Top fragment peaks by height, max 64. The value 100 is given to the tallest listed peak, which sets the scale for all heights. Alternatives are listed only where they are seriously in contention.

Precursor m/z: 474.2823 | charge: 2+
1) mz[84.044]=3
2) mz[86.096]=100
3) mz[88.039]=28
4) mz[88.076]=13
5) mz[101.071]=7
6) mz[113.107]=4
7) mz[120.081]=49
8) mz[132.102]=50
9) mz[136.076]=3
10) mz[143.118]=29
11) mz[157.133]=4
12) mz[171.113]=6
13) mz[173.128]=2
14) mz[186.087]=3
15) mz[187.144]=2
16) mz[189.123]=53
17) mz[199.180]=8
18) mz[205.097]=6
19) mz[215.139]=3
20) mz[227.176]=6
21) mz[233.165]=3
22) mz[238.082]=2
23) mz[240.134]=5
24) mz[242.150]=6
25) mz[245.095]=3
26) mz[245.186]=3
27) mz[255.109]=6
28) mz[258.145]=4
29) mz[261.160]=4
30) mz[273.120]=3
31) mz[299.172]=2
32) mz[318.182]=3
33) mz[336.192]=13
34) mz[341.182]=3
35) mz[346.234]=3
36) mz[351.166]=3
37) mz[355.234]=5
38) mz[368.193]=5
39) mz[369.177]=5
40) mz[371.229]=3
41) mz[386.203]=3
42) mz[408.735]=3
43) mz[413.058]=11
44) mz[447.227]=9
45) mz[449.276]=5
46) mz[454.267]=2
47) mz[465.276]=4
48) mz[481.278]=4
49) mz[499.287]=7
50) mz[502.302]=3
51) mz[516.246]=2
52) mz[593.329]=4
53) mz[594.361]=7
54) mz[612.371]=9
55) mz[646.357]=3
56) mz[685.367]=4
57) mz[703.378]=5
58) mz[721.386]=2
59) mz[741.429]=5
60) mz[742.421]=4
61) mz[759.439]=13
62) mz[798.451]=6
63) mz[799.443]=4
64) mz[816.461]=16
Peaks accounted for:
y(1) +L	132.102
y(2) +G	189.123
y(3) +F	336.192
y(4) +L	449.276
y(6) +GS	593.329
y(7) +Q	721.386
b(2) +IL	227.176
b(3) +Q	355.234
b(5) +GS	499.287
b(6) +L	612.371
b(7) +F	759.439
b(8) +G	816.461
y(2)-H2O	171.113
y(3)-H2O	318.182
y(7)-H2O	703.378
b(5)-H2O	481.278
b(6)-H2O	594.361
b(7)-H2O	741.429
b(8)-H2O	798.451
a(2)	199.180
prec-H2O(2+)	465.276
int. QG	186.087
int. FG	205.097
int. LF-CO	233.165
int. GSL-H2O	240.134
int. LQ	242.150
int. QGS-H2O	255.109
int. GSL	258.145
int. LF	261.160
int. QGS	273.120
int. LQG	299.172
int. LQGS	386.203
Q-NH3 immonium	84.044
L/I immonium	86.096
Q immonium	101.071
F immonium	120.081
Proposed peptides:
#1 ILQGSLFGL | secure, 99%
Mods: none; Theoretical neutral mass: 946.5488 Da; Error: +1.3 ppm; Share of listed intensity explained: 73%; Cleavages seen: 6 of 8; Taxon: Homo sapiens; Measured neutral mass: 946.550 Da

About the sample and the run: Sample source (organism): Homo sapiens. The study characterises the HLA class I immunopeptidome of an Ewing sarcoma cell line expressing HLA-A*02:01 to find presented epitopes of the tumour-associated antigen LOXHD1. Cells were analysed before and after interferon gamma exposure, and the eluted peptides were fractionated into pools before LC-MS. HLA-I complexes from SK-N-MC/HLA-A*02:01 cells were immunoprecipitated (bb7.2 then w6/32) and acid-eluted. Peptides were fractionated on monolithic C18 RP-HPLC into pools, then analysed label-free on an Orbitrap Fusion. Recorded for this sample: run type: fraction series; strain: SK-N-MC expressing HLA-A*02:01; material: cells; health: Ewing sarcoma; treatment: interferon gamma; dose: 100 IU/mL; time: 24 h; extract: HLA class I peptides (bb7.2 immunoprecipitation); fraction: 6. A protease was not used on the sample before the peptides were measured. Instrument: Orbitrap Fusion (fragmentation by HCD).